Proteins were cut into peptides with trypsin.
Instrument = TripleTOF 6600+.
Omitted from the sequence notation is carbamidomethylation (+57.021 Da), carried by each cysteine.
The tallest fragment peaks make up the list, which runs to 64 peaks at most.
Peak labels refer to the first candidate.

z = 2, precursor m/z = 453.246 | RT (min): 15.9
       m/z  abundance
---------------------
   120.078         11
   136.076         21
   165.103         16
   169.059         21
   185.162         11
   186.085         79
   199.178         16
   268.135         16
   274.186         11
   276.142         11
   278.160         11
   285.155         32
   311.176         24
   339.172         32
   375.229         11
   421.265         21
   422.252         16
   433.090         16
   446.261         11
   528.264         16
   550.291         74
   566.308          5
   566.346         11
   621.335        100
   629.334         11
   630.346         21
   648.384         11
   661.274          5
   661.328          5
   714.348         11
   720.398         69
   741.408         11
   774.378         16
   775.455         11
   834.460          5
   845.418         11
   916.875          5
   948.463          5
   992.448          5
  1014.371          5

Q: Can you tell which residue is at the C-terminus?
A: Arginine, symbol R.

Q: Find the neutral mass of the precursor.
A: The neutral mass is 904.477 Da, from (m/z − 1.00728) × 2.

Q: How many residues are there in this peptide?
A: 8 residues.

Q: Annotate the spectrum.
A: 274.186 y2 +VR; 550.291 y4 +EF; 621.335 y5 +A; 311.176 y5 2+; 720.398 y6 +V; 834.460 y7 +N; 186.085 b2 +AN; 285.155 b3 +V; 169.059 b2-NH3; 339.172 b4-NH3; 714.348 b7-NH3; 120.078 F immonium

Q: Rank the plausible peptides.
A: {"ANVAEFVR": "99%"}

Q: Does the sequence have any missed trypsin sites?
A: No, none.

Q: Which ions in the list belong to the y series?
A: y2, y4, y5, y6 and y7.

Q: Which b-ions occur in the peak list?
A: b2 and b3.